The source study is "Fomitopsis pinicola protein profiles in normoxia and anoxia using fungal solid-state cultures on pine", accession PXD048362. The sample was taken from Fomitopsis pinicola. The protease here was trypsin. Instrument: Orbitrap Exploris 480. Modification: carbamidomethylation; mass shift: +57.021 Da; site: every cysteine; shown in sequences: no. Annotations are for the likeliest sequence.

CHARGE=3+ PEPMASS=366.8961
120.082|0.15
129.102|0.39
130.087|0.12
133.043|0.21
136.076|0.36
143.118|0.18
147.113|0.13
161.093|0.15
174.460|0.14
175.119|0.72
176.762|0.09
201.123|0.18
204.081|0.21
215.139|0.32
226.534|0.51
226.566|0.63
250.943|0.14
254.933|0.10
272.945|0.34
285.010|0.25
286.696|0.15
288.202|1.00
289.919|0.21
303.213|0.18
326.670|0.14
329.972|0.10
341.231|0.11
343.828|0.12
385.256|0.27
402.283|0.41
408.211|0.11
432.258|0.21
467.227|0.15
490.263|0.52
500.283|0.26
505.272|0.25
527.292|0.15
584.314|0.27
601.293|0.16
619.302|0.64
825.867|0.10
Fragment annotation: 175.119 = y_1 +R, 303.213 = y_2 +K, 402.283 = y_3 +V, 286.696 = y_5++ +GL, 341.231 = b_3 +RAI, 527.292 = b_5 +AD, 584.314 = b_6 +G, 385.256 = y_3-NH3
Rank 1: RAIADGLVKR, probability 50% / RAIADGIVKR, probability 50%